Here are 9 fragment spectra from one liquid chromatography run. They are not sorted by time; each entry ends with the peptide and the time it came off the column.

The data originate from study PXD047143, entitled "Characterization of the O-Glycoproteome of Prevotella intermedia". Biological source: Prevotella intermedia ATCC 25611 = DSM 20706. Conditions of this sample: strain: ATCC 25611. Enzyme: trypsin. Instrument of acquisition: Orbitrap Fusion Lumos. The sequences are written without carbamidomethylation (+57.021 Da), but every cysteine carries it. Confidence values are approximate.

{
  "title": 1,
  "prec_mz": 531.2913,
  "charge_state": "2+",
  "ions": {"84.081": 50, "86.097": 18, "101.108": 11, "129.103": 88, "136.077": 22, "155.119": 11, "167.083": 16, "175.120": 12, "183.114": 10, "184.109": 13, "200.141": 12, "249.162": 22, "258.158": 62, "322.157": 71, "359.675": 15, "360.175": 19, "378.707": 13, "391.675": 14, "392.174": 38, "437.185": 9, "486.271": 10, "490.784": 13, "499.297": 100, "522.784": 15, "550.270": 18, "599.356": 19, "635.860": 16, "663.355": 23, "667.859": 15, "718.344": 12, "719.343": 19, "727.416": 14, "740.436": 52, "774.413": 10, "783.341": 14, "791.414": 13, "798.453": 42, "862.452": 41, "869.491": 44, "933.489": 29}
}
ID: KAAQLIDM[Oxidation]R (prob. 0.99)
Peak annotations:
y1	175.120
y2	322.157
y3	437.185
y4	550.270
y5	663.355
y6	791.414
y7	862.452
y8	933.489
b2	200.141
b7	740.436
y2-64	258.158
y4-64	486.271
y5-64	599.356
y6-64	727.416
y7-64	798.453
y8-64	869.491
b2-17	183.114
a1	101.108
parent-64^2	499.297
parent-17^2	522.784
immonium K-17	84.081
immonium L/I	86.097
Eluted at 21.9 min

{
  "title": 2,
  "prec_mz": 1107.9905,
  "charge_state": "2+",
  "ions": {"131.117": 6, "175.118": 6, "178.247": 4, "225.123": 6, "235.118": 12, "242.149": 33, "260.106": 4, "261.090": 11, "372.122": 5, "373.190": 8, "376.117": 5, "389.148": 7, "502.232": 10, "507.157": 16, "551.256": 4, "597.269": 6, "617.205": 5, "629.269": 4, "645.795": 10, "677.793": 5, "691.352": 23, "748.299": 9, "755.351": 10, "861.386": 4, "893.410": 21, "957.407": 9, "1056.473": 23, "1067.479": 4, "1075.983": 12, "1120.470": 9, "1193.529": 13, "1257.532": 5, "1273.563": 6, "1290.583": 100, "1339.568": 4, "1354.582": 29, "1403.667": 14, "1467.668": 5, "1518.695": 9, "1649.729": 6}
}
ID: LQMEMDLPHYSDANFTM[Oxidation]R (prob. 0.90)
Peak annotations:
y1	175.118
y6	755.351
y8	957.407
y9	1120.470
y10	1257.532
y10^2	629.269
y11	1354.582
y11^2	677.793
y12	1467.668
b2	242.149
b3	373.190
b4	502.232
b6	748.299
b7	861.386
y6-64	691.352
y8-64	893.410
y9-64	1056.473
y10-64	1193.529
y10-64^2	597.269
y11-64	1290.583
y11-64^2	645.795
y12-64	1403.667
y13-64	1518.695
y14-64	1649.729
b2-17	225.123
parent-64^2	1075.983
EMD internal	376.117
QME internal	389.148
MEMD internal	507.157
Eluted at 42.4 min

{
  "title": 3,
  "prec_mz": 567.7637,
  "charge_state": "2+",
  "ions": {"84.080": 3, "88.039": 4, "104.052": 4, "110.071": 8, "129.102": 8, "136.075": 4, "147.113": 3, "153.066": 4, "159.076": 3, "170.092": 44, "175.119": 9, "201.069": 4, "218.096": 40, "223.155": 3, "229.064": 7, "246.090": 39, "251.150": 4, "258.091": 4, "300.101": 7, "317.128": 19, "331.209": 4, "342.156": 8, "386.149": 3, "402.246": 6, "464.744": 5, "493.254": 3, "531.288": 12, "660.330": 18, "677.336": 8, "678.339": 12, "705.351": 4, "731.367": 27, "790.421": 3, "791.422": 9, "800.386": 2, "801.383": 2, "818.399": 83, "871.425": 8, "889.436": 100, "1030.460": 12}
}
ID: NMASAEENLR (prob. 0.99)
Peak annotations:
y1	175.119
y3	402.246
y4	531.288
y5	660.330
y6	731.367
y7	818.399
y8	889.436
b2	246.090
b3	317.128
y7-18	800.386
y8-18	871.425
b2-17	229.064
b3-17	300.101
b4-18	386.149
a2	218.096
AS internal	159.076
immonium M	104.052
y7-18+i	801.383
Eluted at 25.8 min

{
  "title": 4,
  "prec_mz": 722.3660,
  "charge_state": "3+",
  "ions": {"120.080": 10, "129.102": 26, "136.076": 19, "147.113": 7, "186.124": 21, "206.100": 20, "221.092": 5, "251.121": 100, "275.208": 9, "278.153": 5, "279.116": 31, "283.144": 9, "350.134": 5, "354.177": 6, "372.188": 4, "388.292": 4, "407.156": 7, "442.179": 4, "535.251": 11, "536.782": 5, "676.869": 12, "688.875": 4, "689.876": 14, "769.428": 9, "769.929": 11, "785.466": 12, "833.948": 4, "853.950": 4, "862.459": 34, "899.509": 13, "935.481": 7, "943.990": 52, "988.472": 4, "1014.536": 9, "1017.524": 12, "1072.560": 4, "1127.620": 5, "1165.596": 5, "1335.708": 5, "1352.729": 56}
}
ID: MFYGEGKPQLDNPNWLKK (prob. 0.99)
Peak annotations:
y1	147.113
y2	275.208
y3	388.292
y6	785.466
y7	899.509
y8	1014.536
y9	1127.620
y11	1352.729
y11^2	676.869
y13^2	769.428
y14^2	833.948
y15^2	862.459
y16^2	943.990
y17^2	1017.524
b2	279.116
b3	442.179
y1-18	129.102
y11-17	1335.708
y15-17^2	853.950
y16-17^2	935.481
a2	251.121
GK internal	186.124
YG internal	221.092
YGE internal	350.134
GEGK internal	372.188
YGEG internal	407.156
immonium F	120.080
immonium Y	136.076
y13^2+i	769.929
Eluted at 35.5 min

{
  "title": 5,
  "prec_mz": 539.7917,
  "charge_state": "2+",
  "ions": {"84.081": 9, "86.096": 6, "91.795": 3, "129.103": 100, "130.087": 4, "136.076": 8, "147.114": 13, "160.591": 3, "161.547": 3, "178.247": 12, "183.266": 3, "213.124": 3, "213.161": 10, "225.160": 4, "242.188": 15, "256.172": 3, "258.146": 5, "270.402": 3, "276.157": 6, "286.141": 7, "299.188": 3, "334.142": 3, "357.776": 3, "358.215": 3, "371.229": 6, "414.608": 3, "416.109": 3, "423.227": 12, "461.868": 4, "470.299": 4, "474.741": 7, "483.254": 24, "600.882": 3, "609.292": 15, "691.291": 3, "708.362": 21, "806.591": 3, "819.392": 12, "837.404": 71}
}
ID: LKEVADFEK (prob. 0.99)
Peak annotations:
y1	147.114
y2	276.157
y3	423.227
y5	609.292
y6	708.362
y7	837.404
y8^2	483.254
b2	242.188
b3	371.229
b4	470.299
y1-18	129.103
y1-17	130.087
y2-18	258.146
y7-18	819.392
y8-17^2	474.741
b2-17	225.160
VAD internal	286.141
ADF internal	334.142
immonium K-17	84.081
immonium L/I	86.096
Eluted at 25.9 min

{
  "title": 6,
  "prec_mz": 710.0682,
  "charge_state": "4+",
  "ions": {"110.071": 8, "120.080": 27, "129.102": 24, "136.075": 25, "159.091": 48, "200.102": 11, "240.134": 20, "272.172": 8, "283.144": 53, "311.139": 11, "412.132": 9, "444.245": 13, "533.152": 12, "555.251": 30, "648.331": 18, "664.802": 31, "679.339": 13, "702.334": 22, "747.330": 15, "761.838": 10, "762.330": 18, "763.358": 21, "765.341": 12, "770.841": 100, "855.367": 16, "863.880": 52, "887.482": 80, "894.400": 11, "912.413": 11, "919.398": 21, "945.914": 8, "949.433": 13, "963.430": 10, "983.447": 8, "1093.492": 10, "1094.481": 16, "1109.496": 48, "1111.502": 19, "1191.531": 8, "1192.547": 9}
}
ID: EKYGTADFAQWPDHNQWDESERK (prob. 0.99)
Peak annotations:
y5	648.331
y6	763.358
y7	949.433
y9	1191.531
y10^2	664.802
y12^2	770.841
y13^2	863.880
y15^2	963.430
y17^2	1094.481
b7	765.341
b8	912.413
b9	983.447
b10	1111.502
y1-18	129.102
y12-18^2	761.838
y12-17^2	762.330
y13-17^2	855.367
y14-17^2	919.398
b2-18	240.134
b7-18	747.330
b8-18	894.400
b10-18	1093.492
AQ internal	200.102
immonium H	110.071
immonium F	120.080
immonium Y	136.075
immonium W	159.091
Eluted at 33.9 min

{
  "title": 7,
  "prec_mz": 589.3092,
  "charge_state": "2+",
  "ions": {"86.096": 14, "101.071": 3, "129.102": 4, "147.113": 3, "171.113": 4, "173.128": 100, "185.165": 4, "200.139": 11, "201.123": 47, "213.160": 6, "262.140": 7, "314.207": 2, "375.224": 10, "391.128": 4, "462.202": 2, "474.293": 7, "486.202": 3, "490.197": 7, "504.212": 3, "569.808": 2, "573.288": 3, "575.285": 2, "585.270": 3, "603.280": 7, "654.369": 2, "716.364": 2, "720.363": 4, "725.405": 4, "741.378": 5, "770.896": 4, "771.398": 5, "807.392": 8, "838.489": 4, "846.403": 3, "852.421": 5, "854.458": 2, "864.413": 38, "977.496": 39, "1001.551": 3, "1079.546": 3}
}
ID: TVIGSMDVIDK (prob. 0.99)
Peak annotations:
y1	147.113
y2	262.140
y3	375.224
y4	474.293
y6	720.363
y7	807.392
y8	864.413
y9	977.496
b2	201.123
b3	314.207
y1-18	129.102
y8-18	846.403
a2	173.128
IG internal	171.113
VI-28 internal	185.165
VI internal	213.160
GSMD internal	391.128
immonium L/I	86.096
Eluted at 38.9 min

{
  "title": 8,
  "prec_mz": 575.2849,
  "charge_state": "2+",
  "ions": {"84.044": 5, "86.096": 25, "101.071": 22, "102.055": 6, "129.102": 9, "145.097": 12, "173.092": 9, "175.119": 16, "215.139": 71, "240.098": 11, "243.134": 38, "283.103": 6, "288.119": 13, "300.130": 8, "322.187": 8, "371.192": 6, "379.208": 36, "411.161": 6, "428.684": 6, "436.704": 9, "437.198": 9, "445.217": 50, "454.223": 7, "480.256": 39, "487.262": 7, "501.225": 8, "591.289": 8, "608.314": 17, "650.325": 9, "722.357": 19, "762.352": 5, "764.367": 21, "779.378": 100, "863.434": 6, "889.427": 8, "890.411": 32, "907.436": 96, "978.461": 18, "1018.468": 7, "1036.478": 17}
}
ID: LEQGNQTGFR (prob. 0.99)
Peak annotations:
y1	175.119
y2	322.187
y3	379.208
y4	480.256
y5	608.314
y6	722.357
y7	779.378
y8	907.436
y8^2	454.223
y9	1036.478
b2	243.134
b3	371.192
y5-17	591.289
y7-17	762.352
y8-18	889.427
y8-17	890.411
y8-18^2	445.217
y9-18	1018.468
a2	215.139
QGN internal	300.130
immonium E-18	84.044
immonium L/I	86.096
immonium Q	101.071
immonium E	102.055
Probably co-isolated: TADVNYQSPR, 2+, precursor 575.78. Ions: b2 173.092, b3 288.119, y4 487.262, y5 650.325, y6 764.367, y7 863.434, y8 978.461
Eluted at 23.2 min

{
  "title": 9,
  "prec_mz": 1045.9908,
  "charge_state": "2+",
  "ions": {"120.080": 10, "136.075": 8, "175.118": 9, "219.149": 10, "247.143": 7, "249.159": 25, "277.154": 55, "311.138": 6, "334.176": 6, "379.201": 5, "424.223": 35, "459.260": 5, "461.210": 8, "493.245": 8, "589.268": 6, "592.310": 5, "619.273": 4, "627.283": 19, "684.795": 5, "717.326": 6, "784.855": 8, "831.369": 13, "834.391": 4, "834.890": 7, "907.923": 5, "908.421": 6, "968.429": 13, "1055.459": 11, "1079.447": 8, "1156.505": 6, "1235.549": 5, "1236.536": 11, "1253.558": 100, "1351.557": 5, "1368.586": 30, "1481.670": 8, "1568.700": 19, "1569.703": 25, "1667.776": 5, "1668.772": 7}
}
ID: LYFVSIDPTSHNQQGNDR (prob. 0.90)
Peak annotations:
y1	175.118
y4	461.210
y5	589.268
y6	717.326
y7	831.369
y8	968.429
y9	1055.459
y10	1156.505
y11	1253.558
y11^2	627.283
y12	1368.586
y12^2	684.795
y13	1481.670
y14	1568.700
y14^2	784.855
y15	1667.776
y15^2	834.391
y16^2	907.923
b2	277.154
b3	424.223
y11-18	1235.549
y11-17	1236.536
y12-17	1351.557
b5-18	592.310
a2	249.159
FV-28 internal	219.149
FV internal	247.143
YF internal	311.138
FVS internal	334.176
immonium F	120.080
immonium Y	136.075
y15^2+i	834.890
y16^2+i	908.421
y14+i	1569.703
y15+i	1668.772
Eluted at 38.3 min